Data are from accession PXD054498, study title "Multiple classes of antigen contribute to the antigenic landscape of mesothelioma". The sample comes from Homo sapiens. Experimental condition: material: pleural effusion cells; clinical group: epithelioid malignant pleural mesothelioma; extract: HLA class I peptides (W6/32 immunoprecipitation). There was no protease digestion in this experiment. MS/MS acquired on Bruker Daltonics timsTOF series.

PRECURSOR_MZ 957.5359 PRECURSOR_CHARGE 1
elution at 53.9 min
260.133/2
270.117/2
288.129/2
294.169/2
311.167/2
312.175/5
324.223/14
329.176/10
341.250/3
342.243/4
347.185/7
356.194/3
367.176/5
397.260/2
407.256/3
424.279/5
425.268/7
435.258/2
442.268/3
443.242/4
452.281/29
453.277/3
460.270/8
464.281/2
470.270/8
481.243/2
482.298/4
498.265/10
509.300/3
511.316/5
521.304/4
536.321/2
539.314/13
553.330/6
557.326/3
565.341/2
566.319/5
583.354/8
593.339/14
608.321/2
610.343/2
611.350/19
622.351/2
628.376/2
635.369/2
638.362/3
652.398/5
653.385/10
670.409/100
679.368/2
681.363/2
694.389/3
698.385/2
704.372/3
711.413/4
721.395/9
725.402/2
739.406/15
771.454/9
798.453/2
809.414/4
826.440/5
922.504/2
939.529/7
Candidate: WTPLLQSL (99%)
Modifications: none
Elemental formula: C46H72N10O12
Calculated monoisotopic mass: 956.5331 Da
Share of listed intensity explained: 76%
Protein match: Exportin-2 (CSE1L, P55060)
Organism: Homo sapiens
What each peak is:
a2 260.133
b2 288.129
int. PLL 324.223
y3-H2O 329.176
y3 347.185
int. TPLL 425.268
y4-H2O 442.268
y4-NH3 443.242
int. PLLQ 452.281
int. PLLQ isotope 453.277
y4 460.270
a4 470.270
b4 498.265
int. PLLQS 539.314
a5 583.354
b5-H2O 593.339
b5 611.350
y6-H2O 652.398
y6-NH3 653.385
y6 670.409
a6 711.413
b6-H2O 721.395
b6 739.406
y7 771.454
a7 798.453
b7-NH3 809.414
b7 826.440
p-H2O 939.529